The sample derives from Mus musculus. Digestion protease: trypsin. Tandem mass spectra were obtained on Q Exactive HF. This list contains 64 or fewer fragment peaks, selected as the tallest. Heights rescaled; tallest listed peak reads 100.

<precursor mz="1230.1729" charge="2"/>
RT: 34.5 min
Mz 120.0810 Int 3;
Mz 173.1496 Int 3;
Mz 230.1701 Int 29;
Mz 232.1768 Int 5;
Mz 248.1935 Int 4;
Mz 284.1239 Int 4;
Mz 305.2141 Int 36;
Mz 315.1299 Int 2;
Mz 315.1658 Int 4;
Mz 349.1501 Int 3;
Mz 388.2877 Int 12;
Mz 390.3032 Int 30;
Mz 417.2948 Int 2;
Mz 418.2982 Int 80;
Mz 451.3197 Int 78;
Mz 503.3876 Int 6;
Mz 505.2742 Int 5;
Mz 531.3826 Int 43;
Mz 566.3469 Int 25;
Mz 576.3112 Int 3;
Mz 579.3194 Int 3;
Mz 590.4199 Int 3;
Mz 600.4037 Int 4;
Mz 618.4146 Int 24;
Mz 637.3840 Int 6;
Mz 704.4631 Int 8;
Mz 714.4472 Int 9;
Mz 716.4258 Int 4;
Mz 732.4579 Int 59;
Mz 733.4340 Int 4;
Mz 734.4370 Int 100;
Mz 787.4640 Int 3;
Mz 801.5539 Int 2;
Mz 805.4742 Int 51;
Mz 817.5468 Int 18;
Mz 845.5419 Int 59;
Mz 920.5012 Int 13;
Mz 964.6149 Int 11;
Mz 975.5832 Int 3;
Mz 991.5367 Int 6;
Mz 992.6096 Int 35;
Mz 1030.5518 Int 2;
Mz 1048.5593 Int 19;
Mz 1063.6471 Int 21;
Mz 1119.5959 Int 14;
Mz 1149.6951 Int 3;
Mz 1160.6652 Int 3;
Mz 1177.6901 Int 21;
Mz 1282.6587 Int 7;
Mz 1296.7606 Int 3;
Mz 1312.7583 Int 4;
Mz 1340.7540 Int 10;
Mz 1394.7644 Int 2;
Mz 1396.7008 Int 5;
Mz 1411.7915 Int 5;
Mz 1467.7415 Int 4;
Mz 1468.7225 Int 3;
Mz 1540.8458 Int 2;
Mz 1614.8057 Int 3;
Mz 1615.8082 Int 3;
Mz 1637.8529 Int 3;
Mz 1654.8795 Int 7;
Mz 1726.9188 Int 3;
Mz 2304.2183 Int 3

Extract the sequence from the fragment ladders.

The neutral mass is 2458.331 Da for the 2+ precursor at m/z 1230.1729.

y fragments, read from the C-terminus, starting with one water and one proton (19.018):
y1 451.3197: +432.3019 = K(+304.21)
y2 566.3469: +115.0272 = D
y3 637.3840: +71.0371 = A
y4 734.4370: +97.0530 = P
y5 805.4742: +71.0372 = A
y6 920.5012: +115.0270 = D
y7 991.5367: +71.0355 = A
y8 1048.5593: +57.0226 = G
y9 1119.5959: +71.0366 = A
y10 1282.6587: +163.0628 = Y
y11 1396.7008: +114.0421 = N
y12 1467.7415: +71.0407 = A
y13 1614.8057: +147.0642 = F
Last y ion to whole peptide (MH+): 844.53 = a gap, not read here

The b series is read from the N-terminus and starts from a proton (1.007):
b1 418.2982: +417.2909 = L/I with the terminal +304.21
b2 531.3826: +113.0844 = L/I
b3 618.4146: +87.0320 = S
b4 732.4579: +114.0433 = N
b5 845.5419: +113.0840 = L/I
b6 992.6096: +147.0677 = F
b7 1063.6471: +71.0375 = A
b8 1177.6901: +114.0430 = N
b9 1340.7540: +163.0639 = Y
b10 1411.7915: +71.0375 = A
b(n) 1654.8795: +243.0880 = a gap that fits D + Q, or E + N, or G + W (order open)

Answer: the peptide is (+304.21)-LLSNLFANYAGADAPADK(+304.21), with calculated mass 2458.335 Da. These steps cannot tell L from I.

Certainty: 0.99
Identified fragments: 734.44 = y4; 418.30 = b1; 451.32 = y1; 845.54 = b5; 732.46 = b4; 805.47 = y5; 531.38 = b2; 305.21 = intact tag; 992.61 = b6; 390.30 = a1; 566.35 = y2; 618.41 = b3; 1177.69 = b8; 1063.65 = b7; 1048.56 = y8; 817.55 = a5; 1119.60 = y9; 920.50 = y6; 964.61 = a6; 1340.75 = b9; 714.45 = b4-H2O; 704.46 = a4; 1282.66 = y10; 1654.88 = b13; 503.39 = a2; 991.54 = y7; 637.38 = y3; 1411.79 = b10; 1396.70 = y11; 600.40 = b3-H2O; 1467.74 = y12; 1312.76 = a9; 315.17 = int LSN; 284.12 = int DAP; 716.43 = y4-H2O; 787.46 = y5-H2O; 590.42 = a3; 1149.70 = a8; 1637.85 = b13-NH3; 1160.67 = b8-NH3; 1615.81 = y13 M+1; 349.15 = int ANY; 975.58 = b6-NH3; 1614.81 = y13; 120.08 = F immonium; 315.13 = int AGAD; 1394.76 = b10-NH3; 1030.55 = y8-H2O